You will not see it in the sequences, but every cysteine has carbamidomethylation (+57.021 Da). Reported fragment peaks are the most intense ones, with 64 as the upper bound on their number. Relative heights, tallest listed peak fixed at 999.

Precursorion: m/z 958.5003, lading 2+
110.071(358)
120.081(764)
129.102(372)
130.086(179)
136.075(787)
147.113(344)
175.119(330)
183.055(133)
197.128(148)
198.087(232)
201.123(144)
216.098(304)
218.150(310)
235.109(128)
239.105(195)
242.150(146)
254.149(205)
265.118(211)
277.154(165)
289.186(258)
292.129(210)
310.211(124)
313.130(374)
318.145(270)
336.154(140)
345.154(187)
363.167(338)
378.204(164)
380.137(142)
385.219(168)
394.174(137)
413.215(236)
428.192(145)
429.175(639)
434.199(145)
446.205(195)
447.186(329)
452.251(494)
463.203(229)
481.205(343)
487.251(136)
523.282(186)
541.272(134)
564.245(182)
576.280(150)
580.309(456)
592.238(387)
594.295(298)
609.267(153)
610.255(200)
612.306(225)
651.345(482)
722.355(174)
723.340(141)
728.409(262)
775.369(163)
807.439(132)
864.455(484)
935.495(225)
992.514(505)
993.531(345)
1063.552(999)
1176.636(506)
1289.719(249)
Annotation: y1 = 147.113; y2 = 218.150; y3 = 289.186; y4 = 452.251; y5 = 523.282; y6 = 580.309; y7 = 651.345; y9 = 807.439; y10 = 864.455; y11 = 935.495; y12 = 992.514; y13 = 1063.552; y14 = 1176.636; y15 = 1289.719; b2 = 216.098; b3 = 363.167; y1-H2O = 129.102; y1-NH3 = 130.086; y2-NH3 = 201.123; b2-H2O = 198.087; b3-H2O = 345.154; b4-H2O = 446.205; b4-NH3 = 447.186; b5-H2O = 609.267; b5-NH3 = 610.255; b6-H2O = 722.355; b6-NH3 = 723.340; int. SF = 235.109; int. IAG = 242.150; int. TY = 265.118; int. YL = 277.154; int. GAY = 292.129; int. SFT-H2O = 318.145; int. SFT = 336.154; int. TYL = 378.204; Imm-F = 120.081; Imm-Y = 136.075
Assignment: QSFTYLIAGAGGVAGAYAAK
How sure: very high, 99%
Formula: C88H134N22O26
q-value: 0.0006

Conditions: Species in the dataset: Spodoptera frugiperda and Trichoplusia ni. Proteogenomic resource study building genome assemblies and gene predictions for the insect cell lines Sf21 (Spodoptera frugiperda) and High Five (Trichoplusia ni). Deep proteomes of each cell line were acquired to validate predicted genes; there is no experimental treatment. Sample conditions: strain: Sf21; material: cells; extract: tryptic peptides, high pH reversed-phase prefractionated; method: MaxQuant Andromeda peak list, HCD FTMS. Proteins were subjected to digestion with trypsin. Processing: isotope clusters collapsed and converted to charge 1; other peaks left as measured.